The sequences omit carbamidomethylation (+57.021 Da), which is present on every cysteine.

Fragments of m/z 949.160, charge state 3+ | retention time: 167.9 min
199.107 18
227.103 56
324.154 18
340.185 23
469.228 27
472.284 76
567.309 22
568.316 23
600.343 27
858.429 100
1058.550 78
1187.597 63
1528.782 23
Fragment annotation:
199.107: int. PE-CO
227.103: int. PE
340.185: int. PEL
469.228: int. PELE
472.284: y4
600.343: y5
858.429: y7
1058.550: y9
1187.597: y10
1528.782: b14-NH3
Peptide: AGIYEILNQLGFPELESIEEQPLSR (tentative)
Neutral mass: 2844.458 Da

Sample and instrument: The biological source of the sample is Mus musculus. Conditions of this sample: material: inferior vena cava tissue; time: postoperative day 7. Protein cleavage by trypsin. Data were collected on Q Exactive HF.